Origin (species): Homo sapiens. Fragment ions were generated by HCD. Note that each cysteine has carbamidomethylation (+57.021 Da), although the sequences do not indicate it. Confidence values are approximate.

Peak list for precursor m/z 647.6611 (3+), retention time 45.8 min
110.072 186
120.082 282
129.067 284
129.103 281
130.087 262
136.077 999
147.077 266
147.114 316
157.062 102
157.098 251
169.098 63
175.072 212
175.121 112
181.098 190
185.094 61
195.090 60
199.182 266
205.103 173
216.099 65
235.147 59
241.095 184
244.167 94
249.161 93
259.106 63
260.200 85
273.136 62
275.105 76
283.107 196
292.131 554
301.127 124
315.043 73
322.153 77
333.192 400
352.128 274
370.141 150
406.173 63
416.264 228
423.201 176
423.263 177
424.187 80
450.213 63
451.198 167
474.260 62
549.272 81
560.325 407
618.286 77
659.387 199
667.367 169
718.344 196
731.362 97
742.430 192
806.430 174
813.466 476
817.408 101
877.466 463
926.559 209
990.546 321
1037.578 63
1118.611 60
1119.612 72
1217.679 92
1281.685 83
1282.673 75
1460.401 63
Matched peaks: y(1) 147.11 | y(2) 260.20 | y(3) 423.26 | y(4) 560.33 | y(5) 659.39 | y(6) 806.43 | y(7) 877.47 | y(8) 990.55 | y(9) 1118.61 | y(10) 1281.69 | b(2) 175.07 | y(1)-H2O 129.10 | y(1)-NH3 130.09 | y(6)-CH4SO 742.43 | y(7)-CH4SO 813.47 | y(8)-CH4SO 926.56 | y(10)-CH4SO 1217.68 | b(2)-H2O 157.06 | a(2) 147.08 | internal GNS-H2O 241.10 | internal GNS 259.11 | Imm-H 110.07 | Imm-Y 136.08 | y(9) iso1 1119.61
Peptide call: SSQGNSVYQIAM(ox)VHYIK
Estimated confidence: high
Other possibilities: nothing close
Molecular formula: C85H133N23O27S
Calculated monoisotopic mass: 1939.9462 Da
Error: +7.9 ppm
Source protein: Inosine-5'-monophosphate dehydrogenase 1 (IMPDH1, P20839)
Position in protein: 275-291
Species: Homo sapiens
Order not shown by the fragments: Q3-V7